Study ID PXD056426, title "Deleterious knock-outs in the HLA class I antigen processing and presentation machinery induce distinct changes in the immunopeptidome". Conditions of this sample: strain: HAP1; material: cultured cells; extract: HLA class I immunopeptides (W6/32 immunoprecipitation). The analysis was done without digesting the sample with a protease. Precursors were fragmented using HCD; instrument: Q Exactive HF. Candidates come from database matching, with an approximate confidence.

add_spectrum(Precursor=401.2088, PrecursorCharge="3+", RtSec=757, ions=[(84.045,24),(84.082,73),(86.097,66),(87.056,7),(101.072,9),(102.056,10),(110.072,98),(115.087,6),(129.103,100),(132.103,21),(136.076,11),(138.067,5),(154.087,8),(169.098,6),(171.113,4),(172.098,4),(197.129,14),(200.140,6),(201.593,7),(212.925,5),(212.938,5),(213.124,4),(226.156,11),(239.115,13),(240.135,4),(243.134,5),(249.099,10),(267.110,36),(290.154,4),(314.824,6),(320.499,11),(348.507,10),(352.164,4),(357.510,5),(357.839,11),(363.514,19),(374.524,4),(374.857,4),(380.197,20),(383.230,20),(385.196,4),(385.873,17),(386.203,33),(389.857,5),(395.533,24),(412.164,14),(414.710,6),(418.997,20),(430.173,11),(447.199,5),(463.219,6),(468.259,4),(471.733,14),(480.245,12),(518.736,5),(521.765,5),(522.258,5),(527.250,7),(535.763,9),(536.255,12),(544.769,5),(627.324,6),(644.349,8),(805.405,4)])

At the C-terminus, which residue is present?
L/I, leucine or isoleucine.

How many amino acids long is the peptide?
Peptide length = 9 residues.

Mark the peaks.
84.045 imm(E-H2O), 84.082 imm(K-NH3), 86.097 imm(L/I), 87.056 imm(N), 101.072 imm(Q), 102.056 imm(E), 110.072 imm(H), 132.103 y1+, 136.076 imm(Y), 239.115 a2+, 243.134 y2-NH3+, 249.099 b2-H2O+, 267.110 b2+, 385.196 internal NRN, 395.533 p-NH3+++, 412.164 b3-H2O+, 414.710 b6++, 430.173 b3+, 463.219 b7-NH3++, 468.259 y7++, 471.733 b7++, 527.250 b8-NH3++, 535.763 b8++, 627.324 y5-NH3+, 644.349 y5+

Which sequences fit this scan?
HEYKNRNQL (prob. 0.99)

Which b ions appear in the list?
b2, b3, b6, b7 and b8.

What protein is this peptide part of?
Chromodomain-helicase-DNA-binding protein 8 (CHD8, Q9HCK8), residues 803 to 811.

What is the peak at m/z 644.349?
At m/z 644.349 the ion is y5+, which denotes the last 5 residues (NRNQL), charge 1+.

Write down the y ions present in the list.
y1, y5 and y7.